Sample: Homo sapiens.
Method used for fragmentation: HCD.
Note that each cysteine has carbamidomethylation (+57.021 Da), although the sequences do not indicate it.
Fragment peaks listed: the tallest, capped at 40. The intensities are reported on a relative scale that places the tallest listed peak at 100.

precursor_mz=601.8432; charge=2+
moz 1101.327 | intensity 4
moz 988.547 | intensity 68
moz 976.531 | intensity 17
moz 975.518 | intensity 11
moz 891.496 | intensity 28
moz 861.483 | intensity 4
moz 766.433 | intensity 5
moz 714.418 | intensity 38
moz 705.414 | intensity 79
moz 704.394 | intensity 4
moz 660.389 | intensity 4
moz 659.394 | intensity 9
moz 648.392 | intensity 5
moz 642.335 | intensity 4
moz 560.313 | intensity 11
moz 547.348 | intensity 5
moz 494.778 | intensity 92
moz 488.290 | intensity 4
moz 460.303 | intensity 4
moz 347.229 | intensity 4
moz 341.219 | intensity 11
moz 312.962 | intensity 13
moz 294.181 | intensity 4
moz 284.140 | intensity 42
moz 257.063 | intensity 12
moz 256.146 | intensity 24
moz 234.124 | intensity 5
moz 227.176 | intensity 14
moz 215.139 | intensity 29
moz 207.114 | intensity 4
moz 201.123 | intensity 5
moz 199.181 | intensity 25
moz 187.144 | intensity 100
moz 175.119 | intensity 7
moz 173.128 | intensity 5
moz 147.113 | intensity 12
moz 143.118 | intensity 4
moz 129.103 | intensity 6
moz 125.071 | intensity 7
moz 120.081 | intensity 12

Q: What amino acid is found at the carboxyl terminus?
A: The residue is lysine (K).

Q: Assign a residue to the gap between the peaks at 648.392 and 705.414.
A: The gap equals 57.022 and corresponds to glycine (G), which has a residue mass of 57.021.

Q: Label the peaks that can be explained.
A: y1 147.113; y3 347.229; y5 547.348; y6 648.392; y7 705.414; y8 891.496; y9 988.547; y9(2+) 494.778; b2 215.139; y1-H2O 129.103; b3-H2O 294.181; a2 187.144; internal LS-CO 173.128; internal LS 201.123; internal PW-CO 256.146; internal PW 284.140

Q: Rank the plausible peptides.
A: TLPWGTLSSLK
P(correct): 0.99